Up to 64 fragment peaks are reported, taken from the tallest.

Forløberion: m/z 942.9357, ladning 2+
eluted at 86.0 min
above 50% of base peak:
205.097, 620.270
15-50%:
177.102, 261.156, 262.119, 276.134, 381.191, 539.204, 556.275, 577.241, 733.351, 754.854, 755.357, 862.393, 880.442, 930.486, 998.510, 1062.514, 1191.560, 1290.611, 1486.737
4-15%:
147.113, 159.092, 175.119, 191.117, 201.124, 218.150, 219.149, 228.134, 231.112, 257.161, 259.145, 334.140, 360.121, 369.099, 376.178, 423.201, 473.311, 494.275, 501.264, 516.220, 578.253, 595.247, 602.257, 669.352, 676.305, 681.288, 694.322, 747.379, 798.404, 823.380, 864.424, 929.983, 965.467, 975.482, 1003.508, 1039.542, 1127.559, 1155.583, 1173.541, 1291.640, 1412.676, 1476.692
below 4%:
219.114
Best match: FGGFGEVESIELPM[+15.9949]DNK
Match confidence: 0.99
Calculated monoisotopic mass: 1883.8611 Da | Mass error: -2.3 ppm | Matched intensity: 56% | From protein: Heterogeneous nuclear ribonucleoprotein D0 (HNRNPD, Q14103)
Annotated peaks: y1 147.113, y2 261.156, y3 376.178, y5 620.270, y6 733.351, y7 862.393, y8 975.482, y9 1062.514, y10 1191.560, y11 1290.611, y13 1476.692, b2 205.097, b3 262.119, b6 595.247, b7 694.322, y5-CH4SO 556.275, y5-H2O 602.257, y6-CH4SO 669.352, y7-CH4SO 798.404, y9-CH4SO 998.510, y10-CH4SO 1127.559, y10-H2O 1173.541, b6-H2O 577.241, b7-H2O 676.305, a2 177.102, internal-SI 201.124, internal-FGE 334.140, internal-PM[+15.9949]D 360.121

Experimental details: Source species: Homo sapiens. Recorded for this sample: method: label-free. Fragmentation: HCD.